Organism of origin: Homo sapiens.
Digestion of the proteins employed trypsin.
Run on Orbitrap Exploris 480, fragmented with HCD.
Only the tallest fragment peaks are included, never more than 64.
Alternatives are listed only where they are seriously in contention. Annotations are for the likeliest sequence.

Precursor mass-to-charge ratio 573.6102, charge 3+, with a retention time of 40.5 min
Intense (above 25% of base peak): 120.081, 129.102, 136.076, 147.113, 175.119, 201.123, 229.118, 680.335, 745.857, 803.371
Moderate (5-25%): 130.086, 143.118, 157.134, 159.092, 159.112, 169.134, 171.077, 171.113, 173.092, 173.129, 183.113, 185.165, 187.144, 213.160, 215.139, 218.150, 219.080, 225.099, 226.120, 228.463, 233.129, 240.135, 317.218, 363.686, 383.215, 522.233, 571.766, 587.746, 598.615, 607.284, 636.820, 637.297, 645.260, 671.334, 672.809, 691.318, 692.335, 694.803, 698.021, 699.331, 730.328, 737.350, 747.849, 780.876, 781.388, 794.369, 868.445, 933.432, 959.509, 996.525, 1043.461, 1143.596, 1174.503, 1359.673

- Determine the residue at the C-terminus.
  Lysine (K).

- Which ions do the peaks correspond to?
  120.081,imm F
129.102,y1-H2O
130.086,y1-NH3
143.118,internal VA-CO
147.113,y1
159.112,y3^2
171.113,internal VA
201.123,a2
218.150,y2
219.080,internal MS
229.118,b2
317.218,y3
636.820,y10^2
671.334,y11-H2O^2
680.335,y11^2
737.350,y12-NH3^2
745.857,y12^2
794.369,y13-H2O^2
803.371,y13^2
996.525,y8
1143.596,y9
1359.673,y11

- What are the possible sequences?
  1) LDMSEFQERHEVAK, probability 99%

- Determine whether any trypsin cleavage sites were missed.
  1, located after R9.